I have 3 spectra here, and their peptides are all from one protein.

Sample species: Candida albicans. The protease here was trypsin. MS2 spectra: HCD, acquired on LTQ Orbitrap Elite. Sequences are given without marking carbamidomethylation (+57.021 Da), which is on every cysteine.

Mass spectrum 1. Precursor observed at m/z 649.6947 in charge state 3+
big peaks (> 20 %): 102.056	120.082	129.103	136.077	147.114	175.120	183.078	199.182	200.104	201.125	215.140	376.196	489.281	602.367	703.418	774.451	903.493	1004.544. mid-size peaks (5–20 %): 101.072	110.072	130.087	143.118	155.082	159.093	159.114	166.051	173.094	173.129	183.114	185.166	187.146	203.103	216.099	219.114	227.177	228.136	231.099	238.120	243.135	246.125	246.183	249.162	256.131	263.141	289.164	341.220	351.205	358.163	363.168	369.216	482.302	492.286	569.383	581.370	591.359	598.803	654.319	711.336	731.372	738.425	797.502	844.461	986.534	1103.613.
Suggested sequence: AQYPGTLLVTEATLISNR (prob. 0.99)
Ion assignments: {"imm(Q)": 101.072, "imm(E)": 102.056, "imm(Y)": 136.077, "int PG": 155.082, "int AT": 173.094, "int VT-28": 173.129, "y1": 175.120, "b2-17": 183.078, "int VT-18": 183.114, "int TL-28": 187.146, "int LL-28": 199.182, "b2": 200.104, "int VT": 201.125, "int TE-28": 203.103, "int TL": 215.140, "int LL": 227.177, "int TE": 231.099, "int PGT-18": 238.120, "int PGT": 256.131, "y2": 289.164, "b3": 363.168, "int PGTL": 369.216, "y3": 376.196, "int PGTLL": 482.302, "y4": 489.281, "int PGTLLV": 581.370, "y5": 602.367, "y6": 703.418, "b7": 731.372, "y7": 774.451, "b8": 844.461, "y8": 903.493, "y9-18": 986.534, "y9": 1004.544, "y10": 1103.613}

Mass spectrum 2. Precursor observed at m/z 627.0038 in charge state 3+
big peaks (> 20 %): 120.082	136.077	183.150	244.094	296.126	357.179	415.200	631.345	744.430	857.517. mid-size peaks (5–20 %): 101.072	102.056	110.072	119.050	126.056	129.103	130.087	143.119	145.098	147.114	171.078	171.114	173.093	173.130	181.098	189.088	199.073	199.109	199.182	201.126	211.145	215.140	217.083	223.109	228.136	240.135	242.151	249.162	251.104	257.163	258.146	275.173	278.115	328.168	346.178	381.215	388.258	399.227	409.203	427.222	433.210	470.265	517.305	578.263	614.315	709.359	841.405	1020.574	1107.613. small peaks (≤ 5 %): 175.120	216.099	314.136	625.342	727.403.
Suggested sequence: ESPIPTFSYLINELQK (prob. 0.99)
Ion assignments: {"imm(Q)": 101.072, "a1": 102.056, "imm(F)": 120.082, "y1-18": 129.103, "y1-17": 130.087, "imm(Y)": 136.077, "y1": 147.114, "int PT-28": 171.114, "int PT-18": 181.098, "int PI-28": 183.150, "a2": 189.088, "b2-18": 199.073, "int PT": 199.109, "int PI": 211.145, "int NE-28": 216.099, "b2": 217.083, "int SY-28": 223.109, "int IN": 228.136, "int LQ": 242.151, "int NE": 244.094, "int SY": 251.104, "y2-18": 257.163, "y2-17": 258.146, "y2": 275.173, "b3-18": 296.126, "b3": 314.136, "int PTF-18": 328.168, "int PTF": 346.178, "int INE": 357.179, "y3": 388.258, "a4": 399.227, "b4": 427.222, "int PTFS": 433.210, "int LINE": 470.265, "y4": 517.305, "y5-17": 614.315, "y5": 631.345, "int PTFSYL": 709.359, "y6-17": 727.403, "y6": 744.430, "y7": 857.517, "y8": 1020.574, "y9": 1107.613}

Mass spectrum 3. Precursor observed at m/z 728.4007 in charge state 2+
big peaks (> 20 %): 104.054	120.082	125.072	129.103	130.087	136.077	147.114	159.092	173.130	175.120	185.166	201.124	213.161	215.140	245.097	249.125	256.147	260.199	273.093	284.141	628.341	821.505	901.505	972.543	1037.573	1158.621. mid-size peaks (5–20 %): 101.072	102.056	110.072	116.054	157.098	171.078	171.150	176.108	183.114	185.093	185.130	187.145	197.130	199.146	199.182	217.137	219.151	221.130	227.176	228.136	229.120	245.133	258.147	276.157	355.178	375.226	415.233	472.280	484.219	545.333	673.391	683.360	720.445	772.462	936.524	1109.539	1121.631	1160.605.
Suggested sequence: LSPWAEVQGIVEK (prob. 0.99)
Ion assignments: {"imm(Q)": 101.072, "imm(E)": 102.056, "y1-18": 129.103, "y1-17": 130.087, "y1": 147.114, "imm(W)": 159.092, "a2": 173.130, "b2-18": 183.114, "b2": 201.124, "y2-18": 258.147, "y2": 276.157, "int PWA": 355.178, "y3": 375.226, "int PWAE": 484.219, "y5": 545.333, "y11^2": 628.341, "y6": 673.391, "y7": 772.462, "y8": 901.505, "y9": 972.543, "y10": 1158.621}

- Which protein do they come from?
  Probable NADPH dehydrogenase (CAALFM_C601420CA, Q5A4J9).

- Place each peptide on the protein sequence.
  AQYPGTLLVTEATLISNR (62-79), LSPWAEVQGIVEK (245-257), ESPIPTFSYLINELQK (258-273).

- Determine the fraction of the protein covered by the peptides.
  That is 47 of 413 residues, so 11%.